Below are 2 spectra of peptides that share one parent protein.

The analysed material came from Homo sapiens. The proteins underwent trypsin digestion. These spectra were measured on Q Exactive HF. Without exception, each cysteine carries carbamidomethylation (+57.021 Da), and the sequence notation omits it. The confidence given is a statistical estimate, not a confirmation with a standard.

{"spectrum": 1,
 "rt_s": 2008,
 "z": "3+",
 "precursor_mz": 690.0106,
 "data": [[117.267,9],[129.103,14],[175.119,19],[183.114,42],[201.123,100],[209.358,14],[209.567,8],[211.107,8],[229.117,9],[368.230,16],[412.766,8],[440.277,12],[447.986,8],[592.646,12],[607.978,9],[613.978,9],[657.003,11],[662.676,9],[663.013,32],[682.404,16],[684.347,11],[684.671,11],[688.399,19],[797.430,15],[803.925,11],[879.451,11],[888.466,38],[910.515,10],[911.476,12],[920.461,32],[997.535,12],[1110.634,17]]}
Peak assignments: 440.277 [y3], 682.404 [y5], 797.430 [y6], 910.515 [y7], 1110.634 [y9], 688.399 [y11²⁺], 920.461 [y15²⁺], 613.978 [y15³⁺], 229.117 [b2], 129.103 [y1-H2O], 888.466 [y15-CH4SO²⁺], 211.107 [b2-H2O], 201.123 [a2]
Sequence: EVSM(ox)DDHKLSLDELHRK
P(correct): 0.99

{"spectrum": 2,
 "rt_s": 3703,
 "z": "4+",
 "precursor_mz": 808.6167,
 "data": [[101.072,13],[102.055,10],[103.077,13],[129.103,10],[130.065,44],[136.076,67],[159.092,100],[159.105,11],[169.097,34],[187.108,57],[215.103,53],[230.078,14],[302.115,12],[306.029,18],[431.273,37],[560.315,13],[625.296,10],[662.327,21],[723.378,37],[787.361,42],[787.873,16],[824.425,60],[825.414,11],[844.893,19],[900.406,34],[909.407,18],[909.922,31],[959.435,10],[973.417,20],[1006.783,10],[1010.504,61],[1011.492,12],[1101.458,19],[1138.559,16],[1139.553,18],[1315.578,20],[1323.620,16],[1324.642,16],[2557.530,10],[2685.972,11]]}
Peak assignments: 431.273 [y3], 560.315 [y4], 723.378 [y5], 824.425 [y6], 1010.504 [y7], 1138.559 [y8], 662.327 [y10²⁺], 844.893 [y13²⁺], 909.407 [y14²⁺], 215.103 [b2], 973.417 [b7], 1315.578 [b10], 129.103 [y1-H2O], 625.296 [y9-NH3²⁺], 900.406 [y14-H2O²⁺], 187.108 [a2], 230.078 [int. ND], 302.115 [int. DW], 101.072 [immonium Q], 102.055 [immonium E], 136.076 [immonium Y], 159.092 [immonium W], 1139.553 [y8 13C]
Sequence: VDWDDRWINDVEDSYGQQWTYEQRK
P(correct): 0.99

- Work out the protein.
  Sodium/potassium-transporting ATPase subunit alpha-1 (ATP1A1, P05023).

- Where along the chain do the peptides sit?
  EVSMDDHKLSLDELHRK (38-54), VDWDDRWINDVEDSYGQQWTYEQRK (888-912).

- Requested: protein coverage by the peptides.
  42/1023 residues (4%).